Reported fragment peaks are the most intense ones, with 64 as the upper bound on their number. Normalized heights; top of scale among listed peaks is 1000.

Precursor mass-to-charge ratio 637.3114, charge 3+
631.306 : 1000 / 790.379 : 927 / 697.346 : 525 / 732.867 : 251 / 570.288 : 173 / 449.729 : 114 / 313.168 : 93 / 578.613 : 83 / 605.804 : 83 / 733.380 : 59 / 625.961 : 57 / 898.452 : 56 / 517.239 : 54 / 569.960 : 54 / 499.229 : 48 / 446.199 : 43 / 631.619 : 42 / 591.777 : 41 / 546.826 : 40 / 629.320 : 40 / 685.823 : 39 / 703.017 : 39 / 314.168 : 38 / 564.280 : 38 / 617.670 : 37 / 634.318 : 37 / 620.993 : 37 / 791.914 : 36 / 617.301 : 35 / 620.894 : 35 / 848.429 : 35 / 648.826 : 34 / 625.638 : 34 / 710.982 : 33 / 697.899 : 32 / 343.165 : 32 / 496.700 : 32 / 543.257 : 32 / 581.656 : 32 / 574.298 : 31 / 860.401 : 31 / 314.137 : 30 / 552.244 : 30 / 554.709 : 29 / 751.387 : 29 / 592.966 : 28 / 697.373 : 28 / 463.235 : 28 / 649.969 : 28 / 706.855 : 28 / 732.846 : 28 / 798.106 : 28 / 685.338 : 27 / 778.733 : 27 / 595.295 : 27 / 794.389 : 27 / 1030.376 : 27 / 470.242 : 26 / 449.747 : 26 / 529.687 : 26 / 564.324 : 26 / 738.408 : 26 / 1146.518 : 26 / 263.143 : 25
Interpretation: W(ox)KDAPSPVDAAFRYDR
Estimated probability: 35%
Other candidates: none
Precursor neutral mass: 1908.912 Da
Annotated peaks:
631.306 : 1000 prec-H2O 3+ / 790.379 : 927 y14 2+ / 697.346 : 525 y12 2+ / 732.867 : 251 y13 2+ / 570.288 : 173 n/a / 449.729 : 114 y7 2+ / 313.168 : 93 b2-H2O / 578.613 : 83 n/a / 605.804 : 83 n/a / 733.380 : 59 n/a / 625.961 : 57 n/a / 898.452 : 56 y7 / 517.239 : 54 b4 / 569.960 : 54 n/a / 499.229 : 48 b4-H2O / 446.199 : 43 b3 / 631.619 : 42 n/a / 591.777 : 41 n/a / 546.826 : 40 n/a / 629.320 : 40 n/a / 685.823 : 39 n/a / 703.017 : 39 n/a / 314.168 : 38 n/a / 564.280 : 38 n/a / 617.670 : 37 n/a / 634.318 : 37 n/a / 620.993 : 37 n/a / 791.914 : 36 n/a / 617.301 : 35 n/a / 620.894 : 35 n/a / 848.429 : 35 n/a / 648.826 : 34 y11 2+ / 625.638 : 34 n/a / 710.982 : 33 n/a / 697.899 : 32 n/a / 343.165 : 32 n/a / 496.700 : 32 n/a / 543.257 : 32 n/a / 581.656 : 32 n/a / 574.298 : 31 n/a / 860.401 : 31 n/a / 314.137 : 30 n/a / 552.244 : 30 n/a / 554.709 : 29 n/a / 751.387 : 29 n/a / 592.966 : 28 n/a / 697.373 : 28 n/a / 463.235 : 28 n/a / 649.969 : 28 n/a / 706.855 : 28 n/a / 732.846 : 28 n/a / 798.106 : 28 n/a / 685.338 : 27 n/a / 778.733 : 27 n/a / 595.295 : 27 n/a / 794.389 : 27 n/a / 1030.376 : 27 n/a / 470.242 : 26 n/a / 449.747 : 26 n/a / 529.687 : 26 n/a / 564.324 : 26 n/a / 738.408 : 26 n/a / 1146.518 : 26 n/a / 263.143 : 25 n/a

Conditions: Organism(s): Bos taurus. Recorded for this sample: material: feces; setting: rewilded free-ranging herd, forest and coastal foraging; extract: microbial cell protein, in-gel tryptic digest. Proteolysis: trypsin. MS/MS acquired on timsTOF Pro.